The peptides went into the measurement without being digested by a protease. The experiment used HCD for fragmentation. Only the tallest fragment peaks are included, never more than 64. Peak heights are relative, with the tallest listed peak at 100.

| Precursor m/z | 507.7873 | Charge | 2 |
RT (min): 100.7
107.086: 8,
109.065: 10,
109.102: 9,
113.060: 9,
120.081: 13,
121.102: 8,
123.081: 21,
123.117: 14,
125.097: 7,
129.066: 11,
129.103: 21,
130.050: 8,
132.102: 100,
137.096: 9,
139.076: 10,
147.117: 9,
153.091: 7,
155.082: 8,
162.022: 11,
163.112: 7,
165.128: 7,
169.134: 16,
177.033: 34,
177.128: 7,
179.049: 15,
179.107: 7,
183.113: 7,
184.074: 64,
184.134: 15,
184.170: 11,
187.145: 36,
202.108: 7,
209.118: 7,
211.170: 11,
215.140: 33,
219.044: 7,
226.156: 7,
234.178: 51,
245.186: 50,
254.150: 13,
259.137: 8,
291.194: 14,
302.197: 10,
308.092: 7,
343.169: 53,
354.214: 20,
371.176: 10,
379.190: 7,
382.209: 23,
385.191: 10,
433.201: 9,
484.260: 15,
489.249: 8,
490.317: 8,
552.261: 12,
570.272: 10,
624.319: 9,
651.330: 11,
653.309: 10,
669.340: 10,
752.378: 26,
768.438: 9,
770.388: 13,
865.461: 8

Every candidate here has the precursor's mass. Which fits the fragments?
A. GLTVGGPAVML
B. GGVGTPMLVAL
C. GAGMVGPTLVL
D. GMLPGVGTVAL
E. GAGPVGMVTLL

E.

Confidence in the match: high
Matched peaks:
ion	m/z
y1	132.102
y2	245.186
b2	129.066
b5	382.209
b7	570.272
b8	669.340
b9	770.388
b7-18	552.261
b8-18	651.330
b9-18	752.378
b10-18	865.461
a5	354.214
int. GPV	254.150
int. PVGM	385.191
int. PVGMV	484.260